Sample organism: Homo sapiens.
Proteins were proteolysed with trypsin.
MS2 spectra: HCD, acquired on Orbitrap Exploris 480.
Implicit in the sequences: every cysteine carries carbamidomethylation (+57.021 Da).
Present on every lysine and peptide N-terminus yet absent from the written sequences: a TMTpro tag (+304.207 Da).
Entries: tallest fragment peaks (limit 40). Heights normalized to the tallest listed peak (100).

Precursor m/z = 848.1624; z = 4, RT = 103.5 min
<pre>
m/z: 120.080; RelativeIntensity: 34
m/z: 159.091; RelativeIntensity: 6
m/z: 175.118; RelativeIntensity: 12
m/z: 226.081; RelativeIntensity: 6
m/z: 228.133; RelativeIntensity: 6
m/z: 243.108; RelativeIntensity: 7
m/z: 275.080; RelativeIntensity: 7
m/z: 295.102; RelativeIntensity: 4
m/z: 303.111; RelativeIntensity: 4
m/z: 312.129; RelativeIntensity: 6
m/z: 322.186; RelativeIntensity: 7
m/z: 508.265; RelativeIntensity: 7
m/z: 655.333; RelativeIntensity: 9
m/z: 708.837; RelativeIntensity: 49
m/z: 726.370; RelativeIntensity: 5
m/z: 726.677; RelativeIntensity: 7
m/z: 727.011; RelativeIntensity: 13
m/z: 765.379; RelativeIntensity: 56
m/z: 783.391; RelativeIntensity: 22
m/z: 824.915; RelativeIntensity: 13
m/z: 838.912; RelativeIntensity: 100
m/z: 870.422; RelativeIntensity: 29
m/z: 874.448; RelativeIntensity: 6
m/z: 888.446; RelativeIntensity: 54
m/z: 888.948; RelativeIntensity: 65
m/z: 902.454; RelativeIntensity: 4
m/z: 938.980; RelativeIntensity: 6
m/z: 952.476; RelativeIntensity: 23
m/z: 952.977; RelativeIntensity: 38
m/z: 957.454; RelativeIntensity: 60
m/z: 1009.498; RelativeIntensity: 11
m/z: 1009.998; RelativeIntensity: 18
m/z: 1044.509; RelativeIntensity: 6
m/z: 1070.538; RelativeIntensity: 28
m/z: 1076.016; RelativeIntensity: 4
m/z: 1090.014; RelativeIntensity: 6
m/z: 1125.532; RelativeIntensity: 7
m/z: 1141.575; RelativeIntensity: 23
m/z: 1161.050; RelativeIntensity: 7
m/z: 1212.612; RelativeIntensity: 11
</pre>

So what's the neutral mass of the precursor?
3388.620 Da, which is the difference m/z − 1.00728 multiplied by 4.

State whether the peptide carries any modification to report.
No, there is none to report.

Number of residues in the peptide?
The peptide has 26 residues.

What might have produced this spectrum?
FSTFDRDQDLFVQNCAALSSGAFWFR
Reliability: 99%
Lower-ranked matches: nothing close

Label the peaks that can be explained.
- y1, 175.118
- y2, 322.186
- y3, 508.265
- y4, 655.333
- y5, 726.370
- y6, 783.391
- y7, 870.422
- y8, 957.454
- y9, 1070.538
- y10, 1141.575
- y11, 1212.612
- b5, 902.454
- b9(2+), 708.837
- b10(2+), 765.379
- b11(2+), 838.912
- b12(2+), 888.446
- b13(2+), 952.476
- b14(2+), 1009.498
- internal-VQ, 228.133
- internal-QN, 243.108
- internal-NC, 275.080
- internal-CAA, 303.111
- Imm-F, 120.080
- Imm-W, 159.091
- b12(2+)+i, 888.948
- b13(2+)+i, 952.977
- b14(2+)+i, 1009.998

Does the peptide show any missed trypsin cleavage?
1 missed, following R6.